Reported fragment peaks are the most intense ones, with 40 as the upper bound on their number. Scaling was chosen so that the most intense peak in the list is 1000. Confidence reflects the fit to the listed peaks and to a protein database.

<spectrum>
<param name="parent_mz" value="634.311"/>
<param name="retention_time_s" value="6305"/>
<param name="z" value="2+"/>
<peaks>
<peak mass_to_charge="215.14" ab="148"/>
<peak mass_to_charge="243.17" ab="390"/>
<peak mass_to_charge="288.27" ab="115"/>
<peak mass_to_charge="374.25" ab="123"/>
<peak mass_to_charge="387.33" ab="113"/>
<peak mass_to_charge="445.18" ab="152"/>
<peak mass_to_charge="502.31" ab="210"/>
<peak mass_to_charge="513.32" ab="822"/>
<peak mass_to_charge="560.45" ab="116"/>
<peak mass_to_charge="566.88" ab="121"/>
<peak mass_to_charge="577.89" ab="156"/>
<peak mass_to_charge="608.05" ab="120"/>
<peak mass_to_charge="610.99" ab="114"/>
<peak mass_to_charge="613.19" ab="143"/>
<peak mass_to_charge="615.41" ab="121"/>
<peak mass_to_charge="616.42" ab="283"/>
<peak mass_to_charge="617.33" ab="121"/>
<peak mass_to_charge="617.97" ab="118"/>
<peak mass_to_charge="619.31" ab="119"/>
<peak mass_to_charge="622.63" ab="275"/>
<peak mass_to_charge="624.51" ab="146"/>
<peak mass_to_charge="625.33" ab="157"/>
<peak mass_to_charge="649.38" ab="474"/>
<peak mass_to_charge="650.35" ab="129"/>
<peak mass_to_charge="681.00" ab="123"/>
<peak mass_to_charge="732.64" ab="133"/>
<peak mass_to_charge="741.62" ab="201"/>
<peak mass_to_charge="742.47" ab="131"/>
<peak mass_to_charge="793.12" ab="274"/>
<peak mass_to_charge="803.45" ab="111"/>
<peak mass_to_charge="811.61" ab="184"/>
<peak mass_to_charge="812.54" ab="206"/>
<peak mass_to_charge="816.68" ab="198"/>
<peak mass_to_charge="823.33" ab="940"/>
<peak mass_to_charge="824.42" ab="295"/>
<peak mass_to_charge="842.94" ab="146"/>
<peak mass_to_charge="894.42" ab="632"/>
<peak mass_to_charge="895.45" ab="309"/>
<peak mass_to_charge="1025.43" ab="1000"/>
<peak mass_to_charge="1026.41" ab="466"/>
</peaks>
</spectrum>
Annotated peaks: y2 288.27; y3 387.33; y4 502.31; y5 649.38; y6 823.33; y7 894.42; y8 1025.43; y8(2+) 513.32; y9(2+) 577.89; b2 243.17; b3 374.25; b4 445.18; b5 619.31; a2 215.14; parent-H2O(2+) 625.33; y5 isotope 650.35; y6 isotope 824.42; y7 isotope 895.45; y8 isotope 1026.41
Peptide call: IEMAC(pam)FDVIR, probability 0.90
Formula: C55H90N14O16S2 | Monoisotopic mass: 1266.6101 Da | Backbone bonds with an ion: 8 of 9 | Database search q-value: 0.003 | Observed mass: 1266.607 Da | Residues the ladder does not order: I9-R10

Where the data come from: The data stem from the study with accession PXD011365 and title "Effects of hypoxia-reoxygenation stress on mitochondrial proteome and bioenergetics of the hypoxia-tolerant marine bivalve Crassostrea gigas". Material from Magallana gigas was analysed. Conditions of this sample: material: gill mitochondria; extract: phosphoprotein-enriched mitochondrial proteins. Cleavage enzyme: trypsin. Fragmentation type: CID. Fragment m/z values are accurate only to about 0.5.